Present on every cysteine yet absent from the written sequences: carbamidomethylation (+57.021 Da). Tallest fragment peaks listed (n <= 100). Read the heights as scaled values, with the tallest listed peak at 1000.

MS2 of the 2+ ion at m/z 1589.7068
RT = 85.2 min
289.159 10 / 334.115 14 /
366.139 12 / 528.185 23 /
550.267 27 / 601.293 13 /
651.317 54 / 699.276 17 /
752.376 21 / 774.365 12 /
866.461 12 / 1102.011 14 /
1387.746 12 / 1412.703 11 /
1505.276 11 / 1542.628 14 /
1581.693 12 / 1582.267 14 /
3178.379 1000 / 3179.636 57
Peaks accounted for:
m/z 289.16: y2
m/z 550.27: y4
m/z 601.29: b5-NH3
m/z 651.32: y5
m/z 752.38: y6
m/z 3178.38: precursor
Match: VQNYIYDYTTAQCSMMQDTITTFNNR (0.60) / anything else (0.40)
Precursor neutral mass: 3177.399 Da

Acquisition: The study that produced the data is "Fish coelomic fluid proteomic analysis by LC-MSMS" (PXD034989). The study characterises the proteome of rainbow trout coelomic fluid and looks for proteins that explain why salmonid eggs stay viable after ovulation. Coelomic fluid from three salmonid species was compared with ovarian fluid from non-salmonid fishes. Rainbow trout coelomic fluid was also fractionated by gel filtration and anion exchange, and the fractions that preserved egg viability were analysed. Peptides were produced with trypsin as the protease. The measurements were made on timsTOF Pro.